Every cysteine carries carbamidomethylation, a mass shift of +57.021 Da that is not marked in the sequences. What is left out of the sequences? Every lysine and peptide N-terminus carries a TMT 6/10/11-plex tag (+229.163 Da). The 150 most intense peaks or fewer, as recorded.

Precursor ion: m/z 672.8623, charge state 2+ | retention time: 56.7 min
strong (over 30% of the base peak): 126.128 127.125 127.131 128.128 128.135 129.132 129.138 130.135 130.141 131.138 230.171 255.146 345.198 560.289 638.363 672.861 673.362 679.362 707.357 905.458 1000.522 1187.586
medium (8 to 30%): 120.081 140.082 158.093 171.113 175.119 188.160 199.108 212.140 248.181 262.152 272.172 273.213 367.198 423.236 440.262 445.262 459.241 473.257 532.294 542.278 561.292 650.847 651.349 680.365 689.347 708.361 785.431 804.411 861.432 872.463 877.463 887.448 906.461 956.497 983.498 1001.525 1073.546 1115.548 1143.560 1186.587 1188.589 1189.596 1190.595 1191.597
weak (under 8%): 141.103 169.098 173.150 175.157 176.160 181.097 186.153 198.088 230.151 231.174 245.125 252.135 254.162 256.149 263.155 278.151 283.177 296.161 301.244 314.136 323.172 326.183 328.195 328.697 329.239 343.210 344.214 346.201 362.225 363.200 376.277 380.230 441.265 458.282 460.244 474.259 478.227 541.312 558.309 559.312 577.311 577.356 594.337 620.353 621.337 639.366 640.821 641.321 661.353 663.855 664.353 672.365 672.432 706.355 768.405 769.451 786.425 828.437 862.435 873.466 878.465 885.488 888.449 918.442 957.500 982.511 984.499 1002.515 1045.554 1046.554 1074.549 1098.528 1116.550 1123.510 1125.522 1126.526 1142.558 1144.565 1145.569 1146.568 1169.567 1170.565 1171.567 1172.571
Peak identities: 175.119: y(1) +R, 272.172: y(2) +P, 343.210: y(3) +A, 440.262: y(4) +P, 541.312: y(5) +T, 638.363: y(6) +P, 785.431: y(7) +F, 872.463: y(8) +S, 1000.522: y(9) +Q, 345.198: b(1) +D, 473.257: b(2) +Q, 560.289: b(3) +S, 707.357: b(4) +F, 804.411: b(5) +P, 905.458: b(6) +T, 1002.515: b(7) +P, 1073.546: b(8) +A, 158.093: y(1)-NH3, 254.162: y(2)-H2O, 255.146: y(2)-NH3, 326.183: y(3)-NH3, 423.236: y(4)-NH3, 262.152: y(5)-H2O 2+, 620.353: y(6)-H2O, 621.337: y(6)-NH3, 768.405: y(7)-NH3, 982.511: y(9)-H2O, 983.498: y(9)-NH3, 542.278: b(3)-H2O, 689.347: b(4)-H2O, 887.448: b(6)-H2O, 445.262: a(2), 532.294: a(3), 679.362: a(4), 877.463: a(6), 1045.554: a(8), 663.855: precursor-H2O 2+, 672.861: precursor 2+, 141.103: int PA-CO, 169.098: int PA, 171.113: int PT-CO, 181.097: int PT-H2O, 199.108: int PT, 278.151: int PTP-H2O, 296.161: int PTP, 367.198: int PTPA, 120.081: imm. F, 230.171: cleaved tag, 126.128: reporter ion, 127.125: reporter ion, 127.131: reporter ion, 128.128: reporter ion, 128.135: reporter ion, 129.132: reporter ion, 129.138: reporter ion, 130.135: reporter ion, 130.141: reporter ion, 131.138: reporter ion, 231.174: cleaved tag 13C, 256.149: y(2)-NH3 13C, 346.201: b(1) 13C, 441.265: y(4) 13C, 474.259: b(2) 13C, 561.292: b(3) 13C, 639.366: y(6) 13C, 664.353: precursor-H2O 2+ 13C, 673.362: precursor 2+ 13C, 680.365: a(4) 13C, 708.361: b(4) 13C, 873.466: y(8) 13C, 878.465: a(6) 13C, 888.449: b(6)-H2O 13C, 906.461: b(6) 13C, 984.499: y(9)-NH3 13C, 1001.525: y(9) 13C, 1046.554: a(8) 13C, 1074.549: b(8) 13C
Peptide call: DQSFPTPAPR
Confidence: 0.99
Alternative assignments: n/a
Formula: C57[13C]4H94N15[15N]O18 | Calculated monoisotopic mass: 1343.7037 Da | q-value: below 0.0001 | From protein: Microtubule-associated protein 6 (Map6, Q7TSJ2) | Residues: 707-716

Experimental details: Sample organism: Mus musculus. Experimental condition: material: spinal cord, Triton X-100 insoluble fraction; extract: 0.5% Triton X-100 insoluble fraction. Cleaved with trypsin. The data come from Orbitrap Fusion Lumos.